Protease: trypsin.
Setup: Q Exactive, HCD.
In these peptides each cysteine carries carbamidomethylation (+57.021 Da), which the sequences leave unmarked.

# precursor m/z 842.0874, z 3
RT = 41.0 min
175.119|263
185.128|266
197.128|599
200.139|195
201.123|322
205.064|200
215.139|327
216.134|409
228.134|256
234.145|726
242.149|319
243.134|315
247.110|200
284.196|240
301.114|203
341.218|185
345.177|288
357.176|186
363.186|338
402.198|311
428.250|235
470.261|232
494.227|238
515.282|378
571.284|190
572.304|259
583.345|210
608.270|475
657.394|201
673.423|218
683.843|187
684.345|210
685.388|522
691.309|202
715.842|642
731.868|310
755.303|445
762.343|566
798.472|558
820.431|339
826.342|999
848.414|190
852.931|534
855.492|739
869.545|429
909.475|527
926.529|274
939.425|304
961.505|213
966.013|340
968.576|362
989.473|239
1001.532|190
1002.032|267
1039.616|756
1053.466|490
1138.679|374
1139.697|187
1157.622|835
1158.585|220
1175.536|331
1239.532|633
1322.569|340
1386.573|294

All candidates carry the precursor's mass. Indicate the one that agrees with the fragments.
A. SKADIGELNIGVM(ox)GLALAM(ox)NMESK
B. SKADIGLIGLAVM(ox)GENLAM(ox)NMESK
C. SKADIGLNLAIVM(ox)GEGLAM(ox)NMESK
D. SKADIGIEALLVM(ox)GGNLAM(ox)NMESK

B, sequence SKADIGLIGLAVM(ox)GENLAM(ox)NMESK.

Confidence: confident, 99%
Fragment assignments:
- y2, 234.145
- y3, 363.186
- y4, 494.227
- y5, 608.270
- y6, 755.303
- y7, 826.342
- y8, 939.425
- y9, 1053.466
- y11, 1239.532
- y12, 1386.573
- b2, 216.134
- b4, 402.198
- b5, 515.282
- b6, 572.304
- b7, 685.388
- b8, 798.472
- b9, 855.492
- b9(2+), 428.250
- b10, 968.576
- b11, 1039.616
- b12, 1138.679
- y3-H2O, 345.177
- y6-CH4SO, 691.309
- y7-CH4SO, 762.343
- y9-CH4SO, 989.473
- y11-CH4SO, 1175.536
- y12-CH4SO, 1322.569
- a7, 657.394
- internal-LA, 185.128
- internal-KA, 200.139
- internal-M(ox)G, 205.064
- internal-NL, 228.134
- internal-GLA, 242.149
- internal-VM(ox), 247.110
- internal-IGL, 284.196
- internal-GEN, 301.114
- internal-GLIG, 341.218
- internal-ENL, 357.176